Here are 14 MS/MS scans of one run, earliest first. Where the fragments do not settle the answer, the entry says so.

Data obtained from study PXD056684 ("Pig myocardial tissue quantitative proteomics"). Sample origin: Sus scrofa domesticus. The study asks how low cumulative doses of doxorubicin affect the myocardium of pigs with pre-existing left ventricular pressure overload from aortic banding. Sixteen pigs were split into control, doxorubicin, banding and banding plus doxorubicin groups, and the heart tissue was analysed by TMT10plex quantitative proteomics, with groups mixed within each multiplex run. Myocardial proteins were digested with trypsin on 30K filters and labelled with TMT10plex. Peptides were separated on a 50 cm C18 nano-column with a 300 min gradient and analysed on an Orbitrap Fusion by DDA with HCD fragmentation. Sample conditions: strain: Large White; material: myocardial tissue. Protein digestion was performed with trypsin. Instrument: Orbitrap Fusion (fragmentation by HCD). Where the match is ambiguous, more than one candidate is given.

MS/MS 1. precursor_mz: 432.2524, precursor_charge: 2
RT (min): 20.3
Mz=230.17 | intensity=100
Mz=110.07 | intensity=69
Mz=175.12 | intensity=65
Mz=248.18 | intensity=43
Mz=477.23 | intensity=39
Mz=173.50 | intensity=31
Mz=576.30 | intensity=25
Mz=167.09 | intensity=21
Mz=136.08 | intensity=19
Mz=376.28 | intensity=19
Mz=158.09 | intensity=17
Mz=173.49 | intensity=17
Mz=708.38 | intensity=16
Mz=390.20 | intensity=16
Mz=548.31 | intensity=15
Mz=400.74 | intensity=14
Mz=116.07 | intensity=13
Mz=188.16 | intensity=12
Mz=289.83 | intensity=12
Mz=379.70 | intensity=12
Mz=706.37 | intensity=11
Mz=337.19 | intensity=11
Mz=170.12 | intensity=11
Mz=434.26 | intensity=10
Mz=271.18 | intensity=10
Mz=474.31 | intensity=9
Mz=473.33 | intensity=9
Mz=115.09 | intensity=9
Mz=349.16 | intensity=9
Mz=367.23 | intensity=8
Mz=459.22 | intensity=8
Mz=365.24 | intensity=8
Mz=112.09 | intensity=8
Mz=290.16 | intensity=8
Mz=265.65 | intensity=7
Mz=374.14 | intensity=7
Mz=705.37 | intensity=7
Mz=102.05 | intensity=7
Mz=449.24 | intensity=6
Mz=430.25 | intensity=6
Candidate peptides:
1. [Acetyl]-LFSSVLR | 25%
2. [Acetyl]-IFSSVLR | 25%
Leucine and isoleucine cannot be told apart here.
Observed mass: 862.490 Da
Assigned peaks, taking the likeliest candidate: 112.09 = immonium R-NH3, 158.09 = y(1)-NH3, 175.12 = y(1), 271.18 = y(2)-NH3, 390.20 = b(3), 449.24 = a(4), 459.22 = b(4)-H2O, 474.31 = y(4), 477.23 = b(4), 548.31 = a(5), 576.30 = b(5)

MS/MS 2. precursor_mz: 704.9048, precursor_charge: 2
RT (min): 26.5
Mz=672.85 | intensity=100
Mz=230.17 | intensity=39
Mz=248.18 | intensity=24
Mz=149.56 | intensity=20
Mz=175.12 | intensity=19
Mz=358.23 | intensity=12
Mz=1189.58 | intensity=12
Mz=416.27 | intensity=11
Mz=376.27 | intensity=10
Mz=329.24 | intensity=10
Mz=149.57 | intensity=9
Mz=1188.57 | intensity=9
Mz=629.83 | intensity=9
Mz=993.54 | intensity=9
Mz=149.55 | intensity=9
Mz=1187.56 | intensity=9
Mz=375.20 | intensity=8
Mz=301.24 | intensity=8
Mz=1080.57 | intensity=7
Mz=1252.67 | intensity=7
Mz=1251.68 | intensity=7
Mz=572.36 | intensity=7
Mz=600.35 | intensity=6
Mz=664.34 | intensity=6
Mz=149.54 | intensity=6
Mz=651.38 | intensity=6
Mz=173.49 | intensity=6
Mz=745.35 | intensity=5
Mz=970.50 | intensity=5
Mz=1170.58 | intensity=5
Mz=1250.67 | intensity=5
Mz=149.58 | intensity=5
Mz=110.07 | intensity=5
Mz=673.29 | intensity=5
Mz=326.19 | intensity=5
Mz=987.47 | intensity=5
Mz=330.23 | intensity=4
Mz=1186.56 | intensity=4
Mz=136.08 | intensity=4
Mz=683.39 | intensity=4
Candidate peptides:
1. [TMT6plex]-VSPSSASTSK[TMT6plex] | 80%
Observed mass: 1407.795 Da
Assigned peaks: 230.17 = whole tag, 301.24 = a(1), 329.24 = b(1), 376.27 = y(1), 416.27 = b(2), 572.36 = a(4), 600.35 = b(4), 651.38 = y(4), 993.54 = y(8), 1080.57 = y(9)

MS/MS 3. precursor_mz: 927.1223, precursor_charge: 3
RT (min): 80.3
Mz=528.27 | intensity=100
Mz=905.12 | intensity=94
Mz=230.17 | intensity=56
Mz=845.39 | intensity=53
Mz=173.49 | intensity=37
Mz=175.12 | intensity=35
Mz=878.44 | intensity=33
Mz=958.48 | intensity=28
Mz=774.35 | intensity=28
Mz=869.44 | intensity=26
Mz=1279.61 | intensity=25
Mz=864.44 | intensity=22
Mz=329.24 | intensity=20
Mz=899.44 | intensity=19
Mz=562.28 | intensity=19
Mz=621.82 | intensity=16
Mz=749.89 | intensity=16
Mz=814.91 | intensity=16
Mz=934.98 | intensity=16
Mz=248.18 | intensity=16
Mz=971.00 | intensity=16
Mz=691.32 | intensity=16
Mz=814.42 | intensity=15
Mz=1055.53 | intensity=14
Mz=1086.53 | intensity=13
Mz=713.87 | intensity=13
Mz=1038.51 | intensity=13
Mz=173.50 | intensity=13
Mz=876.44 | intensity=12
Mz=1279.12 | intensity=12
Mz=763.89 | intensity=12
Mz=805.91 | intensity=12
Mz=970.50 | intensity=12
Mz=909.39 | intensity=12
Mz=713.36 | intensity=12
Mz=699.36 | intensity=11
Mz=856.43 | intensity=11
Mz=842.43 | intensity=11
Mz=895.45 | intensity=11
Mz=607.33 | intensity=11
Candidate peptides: unknown
Observed mass: 2778.345 Da

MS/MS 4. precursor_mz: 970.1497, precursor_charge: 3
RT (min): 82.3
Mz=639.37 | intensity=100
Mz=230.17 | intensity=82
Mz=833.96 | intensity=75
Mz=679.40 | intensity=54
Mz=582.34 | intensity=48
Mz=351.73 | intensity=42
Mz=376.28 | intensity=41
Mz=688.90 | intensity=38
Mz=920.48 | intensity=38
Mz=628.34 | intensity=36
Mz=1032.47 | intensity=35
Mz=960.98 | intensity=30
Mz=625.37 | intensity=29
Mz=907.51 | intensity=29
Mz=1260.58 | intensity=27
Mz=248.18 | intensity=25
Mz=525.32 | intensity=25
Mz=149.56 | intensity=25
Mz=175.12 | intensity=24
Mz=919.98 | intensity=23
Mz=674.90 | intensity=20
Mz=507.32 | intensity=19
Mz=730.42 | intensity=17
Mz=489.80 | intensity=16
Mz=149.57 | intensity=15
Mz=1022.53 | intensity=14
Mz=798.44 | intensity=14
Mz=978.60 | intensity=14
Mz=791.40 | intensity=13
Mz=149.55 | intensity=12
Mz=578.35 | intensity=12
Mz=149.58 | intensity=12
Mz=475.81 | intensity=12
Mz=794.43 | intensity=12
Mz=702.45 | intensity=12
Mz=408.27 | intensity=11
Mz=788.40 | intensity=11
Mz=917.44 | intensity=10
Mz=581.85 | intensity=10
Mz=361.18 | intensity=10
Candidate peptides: unassigned
Observed mass: 2907.427 Da

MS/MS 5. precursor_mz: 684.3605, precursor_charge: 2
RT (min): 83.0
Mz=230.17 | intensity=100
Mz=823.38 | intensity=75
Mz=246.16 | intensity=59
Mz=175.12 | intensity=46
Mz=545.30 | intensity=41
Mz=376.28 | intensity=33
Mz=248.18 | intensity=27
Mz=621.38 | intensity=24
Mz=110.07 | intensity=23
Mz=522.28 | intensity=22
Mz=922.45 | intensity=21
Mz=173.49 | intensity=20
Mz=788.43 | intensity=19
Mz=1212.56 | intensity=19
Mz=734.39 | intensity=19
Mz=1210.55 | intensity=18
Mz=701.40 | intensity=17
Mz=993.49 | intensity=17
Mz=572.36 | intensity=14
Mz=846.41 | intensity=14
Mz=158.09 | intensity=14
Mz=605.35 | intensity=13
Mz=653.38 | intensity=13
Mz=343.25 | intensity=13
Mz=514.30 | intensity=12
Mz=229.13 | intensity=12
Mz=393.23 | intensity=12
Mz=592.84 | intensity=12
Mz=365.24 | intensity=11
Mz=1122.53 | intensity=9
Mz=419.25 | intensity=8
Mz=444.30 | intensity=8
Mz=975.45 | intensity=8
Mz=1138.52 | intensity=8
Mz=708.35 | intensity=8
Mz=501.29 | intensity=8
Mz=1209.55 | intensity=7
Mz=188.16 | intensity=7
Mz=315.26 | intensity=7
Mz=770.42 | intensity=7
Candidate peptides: not identified
Observed mass: 1366.706 Da
Part of the spectrum fits: [TMT6plex]-YEWDVAEAR, charge 2, m/z 684.34; its peaks: 175.12 = y(1), 246.16 = y(2), 522.28 = b(2), 545.30 = y(5), 708.35 = b(3), 823.38 = b(4), 846.41 = y(7), 922.45 = b(5), 975.45 = y(8), 993.49 = b(6), 1122.53 = b(7)

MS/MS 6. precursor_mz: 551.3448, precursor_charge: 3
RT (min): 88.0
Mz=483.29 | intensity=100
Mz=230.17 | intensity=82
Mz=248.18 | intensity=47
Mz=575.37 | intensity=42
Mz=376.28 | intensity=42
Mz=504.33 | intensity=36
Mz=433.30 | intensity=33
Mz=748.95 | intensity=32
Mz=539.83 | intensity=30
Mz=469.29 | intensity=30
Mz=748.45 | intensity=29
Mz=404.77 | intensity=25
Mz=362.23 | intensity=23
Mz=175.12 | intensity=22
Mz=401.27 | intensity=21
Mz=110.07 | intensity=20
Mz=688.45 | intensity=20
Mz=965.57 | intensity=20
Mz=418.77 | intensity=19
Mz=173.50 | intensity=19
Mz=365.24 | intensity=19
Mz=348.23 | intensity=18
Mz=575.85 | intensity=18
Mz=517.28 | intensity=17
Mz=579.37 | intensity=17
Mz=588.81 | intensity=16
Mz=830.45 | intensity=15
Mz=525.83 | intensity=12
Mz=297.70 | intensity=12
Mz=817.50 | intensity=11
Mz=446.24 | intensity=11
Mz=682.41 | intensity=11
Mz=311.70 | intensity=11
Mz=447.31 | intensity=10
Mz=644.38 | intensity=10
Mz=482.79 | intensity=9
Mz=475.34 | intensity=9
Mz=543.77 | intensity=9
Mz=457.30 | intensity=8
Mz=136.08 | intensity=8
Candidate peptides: no confident match
Observed mass: 1651.013 Da

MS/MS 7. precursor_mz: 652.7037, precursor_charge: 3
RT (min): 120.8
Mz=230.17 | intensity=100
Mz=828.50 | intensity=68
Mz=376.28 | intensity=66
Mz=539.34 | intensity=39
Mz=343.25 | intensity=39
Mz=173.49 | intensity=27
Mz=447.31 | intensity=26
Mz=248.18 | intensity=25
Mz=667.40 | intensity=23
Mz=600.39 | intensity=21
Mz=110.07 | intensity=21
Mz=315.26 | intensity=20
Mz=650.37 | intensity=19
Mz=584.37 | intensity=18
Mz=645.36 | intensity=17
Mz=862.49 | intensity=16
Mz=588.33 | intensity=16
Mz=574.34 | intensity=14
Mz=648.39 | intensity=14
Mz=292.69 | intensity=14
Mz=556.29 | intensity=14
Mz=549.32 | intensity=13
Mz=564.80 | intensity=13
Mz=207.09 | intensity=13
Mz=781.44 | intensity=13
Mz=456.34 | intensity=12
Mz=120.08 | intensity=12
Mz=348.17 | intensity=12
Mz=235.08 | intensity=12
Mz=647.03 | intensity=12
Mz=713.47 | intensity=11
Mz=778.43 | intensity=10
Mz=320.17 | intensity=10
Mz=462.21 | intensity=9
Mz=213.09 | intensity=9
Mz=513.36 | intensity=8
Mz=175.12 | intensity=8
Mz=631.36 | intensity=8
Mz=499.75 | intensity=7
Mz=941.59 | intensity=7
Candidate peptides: not identified
Observed mass: 1955.089 Da

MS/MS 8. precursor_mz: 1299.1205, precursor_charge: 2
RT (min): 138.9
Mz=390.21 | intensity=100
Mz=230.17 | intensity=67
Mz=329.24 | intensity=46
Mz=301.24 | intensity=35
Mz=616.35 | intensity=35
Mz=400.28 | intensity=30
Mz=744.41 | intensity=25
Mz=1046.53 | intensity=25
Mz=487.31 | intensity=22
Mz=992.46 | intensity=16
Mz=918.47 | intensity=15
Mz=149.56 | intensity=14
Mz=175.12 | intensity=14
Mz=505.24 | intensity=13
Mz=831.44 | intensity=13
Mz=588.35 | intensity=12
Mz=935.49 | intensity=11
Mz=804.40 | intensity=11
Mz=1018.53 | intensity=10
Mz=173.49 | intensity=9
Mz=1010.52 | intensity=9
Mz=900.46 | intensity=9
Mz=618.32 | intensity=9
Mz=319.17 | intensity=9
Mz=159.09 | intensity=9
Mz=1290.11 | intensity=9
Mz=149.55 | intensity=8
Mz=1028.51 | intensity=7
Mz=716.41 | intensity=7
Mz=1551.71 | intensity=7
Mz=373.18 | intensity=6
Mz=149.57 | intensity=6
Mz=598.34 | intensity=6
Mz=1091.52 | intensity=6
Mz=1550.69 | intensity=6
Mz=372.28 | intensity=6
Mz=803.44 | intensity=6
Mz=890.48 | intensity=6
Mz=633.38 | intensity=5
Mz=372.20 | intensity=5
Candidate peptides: no reliable match
Observed mass: 2596.226 Da
Part of the spectrum fits: [TMT6plex]-VASEQSSQPTC[Carbamidomethyl]TVGMWIDAGSR, charge 2, m/z 1298.62; its peaks: 175.12 = y(1), 319.17 = y(3), 390.21 = y(4), 400.28 = b(2), 487.31 = b(3), 505.24 = y(5), 616.35 = b(4), 618.32 = y(6), 744.41 = b(5), 804.40 = y(7), 831.44 = b(6), 918.47 = b(7), 992.46 = y(9), 1046.53 = b(8), 1091.52 = y(10)

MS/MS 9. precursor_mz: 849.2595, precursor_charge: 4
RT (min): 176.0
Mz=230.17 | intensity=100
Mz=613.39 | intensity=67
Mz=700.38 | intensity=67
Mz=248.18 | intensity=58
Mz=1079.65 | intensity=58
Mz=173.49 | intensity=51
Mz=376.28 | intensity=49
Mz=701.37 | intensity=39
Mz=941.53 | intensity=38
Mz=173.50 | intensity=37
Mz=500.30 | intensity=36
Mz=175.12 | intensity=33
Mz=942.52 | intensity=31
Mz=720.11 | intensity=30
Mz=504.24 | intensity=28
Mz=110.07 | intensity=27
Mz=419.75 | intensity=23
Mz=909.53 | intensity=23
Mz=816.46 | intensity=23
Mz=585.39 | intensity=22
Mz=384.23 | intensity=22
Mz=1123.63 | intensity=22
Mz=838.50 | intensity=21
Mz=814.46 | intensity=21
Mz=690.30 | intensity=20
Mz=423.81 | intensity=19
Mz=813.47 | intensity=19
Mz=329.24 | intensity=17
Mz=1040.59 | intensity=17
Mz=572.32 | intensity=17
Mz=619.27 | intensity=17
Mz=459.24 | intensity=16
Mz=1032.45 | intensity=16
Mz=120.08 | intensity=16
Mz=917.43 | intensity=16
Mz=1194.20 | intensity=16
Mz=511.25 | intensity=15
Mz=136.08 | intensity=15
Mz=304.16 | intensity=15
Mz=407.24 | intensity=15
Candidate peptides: no reliable match
Observed mass: 3393.009 Da

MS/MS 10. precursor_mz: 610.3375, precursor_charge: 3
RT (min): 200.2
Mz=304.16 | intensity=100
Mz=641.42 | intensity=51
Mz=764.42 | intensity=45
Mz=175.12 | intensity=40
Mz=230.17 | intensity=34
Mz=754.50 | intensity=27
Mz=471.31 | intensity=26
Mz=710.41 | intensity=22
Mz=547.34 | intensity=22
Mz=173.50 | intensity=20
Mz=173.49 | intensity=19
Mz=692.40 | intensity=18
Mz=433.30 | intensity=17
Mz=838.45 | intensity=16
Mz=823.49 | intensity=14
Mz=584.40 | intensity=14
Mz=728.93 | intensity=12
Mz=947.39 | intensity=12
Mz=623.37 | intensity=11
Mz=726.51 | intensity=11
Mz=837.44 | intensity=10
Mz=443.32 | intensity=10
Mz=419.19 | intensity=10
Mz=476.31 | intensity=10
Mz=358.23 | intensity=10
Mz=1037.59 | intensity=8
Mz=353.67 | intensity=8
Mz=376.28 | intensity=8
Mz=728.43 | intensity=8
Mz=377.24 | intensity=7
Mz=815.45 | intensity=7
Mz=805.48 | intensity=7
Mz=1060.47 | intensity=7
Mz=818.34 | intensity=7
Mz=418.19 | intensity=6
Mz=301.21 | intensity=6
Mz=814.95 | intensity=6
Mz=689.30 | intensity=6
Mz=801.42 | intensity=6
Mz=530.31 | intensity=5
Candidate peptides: unidentified
Observed mass: 1827.991 Da

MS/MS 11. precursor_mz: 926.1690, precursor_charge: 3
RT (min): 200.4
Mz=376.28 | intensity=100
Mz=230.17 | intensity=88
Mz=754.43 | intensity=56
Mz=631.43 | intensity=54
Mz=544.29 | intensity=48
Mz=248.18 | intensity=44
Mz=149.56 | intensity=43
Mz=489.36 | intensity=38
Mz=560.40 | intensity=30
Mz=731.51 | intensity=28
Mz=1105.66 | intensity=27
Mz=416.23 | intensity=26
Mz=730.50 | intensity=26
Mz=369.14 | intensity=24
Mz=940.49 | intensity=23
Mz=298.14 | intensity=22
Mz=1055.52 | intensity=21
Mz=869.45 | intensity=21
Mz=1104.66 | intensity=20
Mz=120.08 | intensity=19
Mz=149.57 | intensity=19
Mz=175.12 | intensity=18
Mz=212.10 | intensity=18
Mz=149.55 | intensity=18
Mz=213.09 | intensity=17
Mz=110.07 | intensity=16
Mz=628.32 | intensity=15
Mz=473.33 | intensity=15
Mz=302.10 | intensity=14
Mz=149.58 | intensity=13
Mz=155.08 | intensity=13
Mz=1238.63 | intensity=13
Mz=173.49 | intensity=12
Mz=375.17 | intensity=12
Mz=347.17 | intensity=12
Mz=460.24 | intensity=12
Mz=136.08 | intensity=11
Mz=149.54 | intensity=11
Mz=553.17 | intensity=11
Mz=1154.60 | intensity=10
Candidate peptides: none found
Observed mass: 2775.485 Da

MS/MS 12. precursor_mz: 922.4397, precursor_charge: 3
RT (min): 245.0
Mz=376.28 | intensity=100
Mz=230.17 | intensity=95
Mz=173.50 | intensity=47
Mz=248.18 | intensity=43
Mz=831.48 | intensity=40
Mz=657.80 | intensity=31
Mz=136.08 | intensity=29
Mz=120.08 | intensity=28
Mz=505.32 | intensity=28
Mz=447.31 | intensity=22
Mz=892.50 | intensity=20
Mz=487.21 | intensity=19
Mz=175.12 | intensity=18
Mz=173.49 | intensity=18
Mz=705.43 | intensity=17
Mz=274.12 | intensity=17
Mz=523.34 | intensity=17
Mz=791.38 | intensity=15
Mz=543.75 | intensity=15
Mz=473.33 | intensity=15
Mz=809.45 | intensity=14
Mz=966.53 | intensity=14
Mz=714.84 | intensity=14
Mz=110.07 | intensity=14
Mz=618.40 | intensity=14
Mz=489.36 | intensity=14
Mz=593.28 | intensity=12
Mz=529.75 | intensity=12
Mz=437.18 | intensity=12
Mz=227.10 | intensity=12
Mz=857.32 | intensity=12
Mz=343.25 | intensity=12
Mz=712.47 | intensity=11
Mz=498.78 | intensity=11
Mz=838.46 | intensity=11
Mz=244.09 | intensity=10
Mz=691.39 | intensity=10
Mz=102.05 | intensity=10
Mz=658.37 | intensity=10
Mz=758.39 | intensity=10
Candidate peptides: unknown
Observed mass: 2764.297 Da

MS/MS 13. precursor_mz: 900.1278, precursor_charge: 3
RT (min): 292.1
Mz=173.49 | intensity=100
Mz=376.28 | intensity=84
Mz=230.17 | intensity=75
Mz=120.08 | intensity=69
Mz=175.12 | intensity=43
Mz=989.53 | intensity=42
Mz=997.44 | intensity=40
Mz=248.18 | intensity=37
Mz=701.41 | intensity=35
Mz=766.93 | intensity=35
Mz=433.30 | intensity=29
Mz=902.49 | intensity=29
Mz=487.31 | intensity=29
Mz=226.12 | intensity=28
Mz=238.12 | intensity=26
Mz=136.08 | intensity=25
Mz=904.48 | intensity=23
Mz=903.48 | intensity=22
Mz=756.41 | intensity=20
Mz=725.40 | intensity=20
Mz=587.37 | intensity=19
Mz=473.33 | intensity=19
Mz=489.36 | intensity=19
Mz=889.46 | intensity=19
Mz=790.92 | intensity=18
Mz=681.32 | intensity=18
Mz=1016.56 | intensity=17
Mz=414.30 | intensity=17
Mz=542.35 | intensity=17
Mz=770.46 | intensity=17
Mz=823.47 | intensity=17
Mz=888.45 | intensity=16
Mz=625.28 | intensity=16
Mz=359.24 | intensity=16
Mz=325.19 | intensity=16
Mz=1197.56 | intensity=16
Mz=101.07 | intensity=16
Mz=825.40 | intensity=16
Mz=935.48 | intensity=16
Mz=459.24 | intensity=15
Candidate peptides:
1. [TMT6plex]-FSQQQSFVQLLQEVNDFAGQR | 55%
2. [TMT6plex]-MSNMGTLNSSM[Oxidation]LHRSTESLK[TMT6plex] | 15%
Different peptides fit this precursor.
Observed mass: 2697.362 Da
Assigned peaks, taking the likeliest candidate: 101.07 = immonium Q, 120.08 = immonium F, 175.12 = y(1), 230.17 = whole tag, 935.48 = b(6)

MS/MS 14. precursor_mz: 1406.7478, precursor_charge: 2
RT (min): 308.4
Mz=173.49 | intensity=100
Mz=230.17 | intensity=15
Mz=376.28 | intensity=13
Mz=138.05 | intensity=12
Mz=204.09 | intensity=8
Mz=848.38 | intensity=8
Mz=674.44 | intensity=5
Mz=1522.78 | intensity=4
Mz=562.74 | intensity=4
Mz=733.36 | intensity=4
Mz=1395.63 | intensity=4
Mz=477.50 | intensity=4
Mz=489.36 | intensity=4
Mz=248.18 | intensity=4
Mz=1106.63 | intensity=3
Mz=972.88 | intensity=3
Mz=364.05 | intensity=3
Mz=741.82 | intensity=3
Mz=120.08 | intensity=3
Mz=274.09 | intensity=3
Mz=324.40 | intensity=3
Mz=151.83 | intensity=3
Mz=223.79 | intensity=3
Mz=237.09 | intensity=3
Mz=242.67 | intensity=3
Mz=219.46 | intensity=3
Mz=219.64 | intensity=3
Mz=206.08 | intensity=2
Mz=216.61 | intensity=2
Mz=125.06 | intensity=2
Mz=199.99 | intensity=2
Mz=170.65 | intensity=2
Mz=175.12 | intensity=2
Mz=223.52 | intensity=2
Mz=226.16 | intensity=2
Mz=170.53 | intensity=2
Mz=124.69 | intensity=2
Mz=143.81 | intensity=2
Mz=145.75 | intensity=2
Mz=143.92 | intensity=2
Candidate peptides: unknown
Observed mass: 2811.481 Da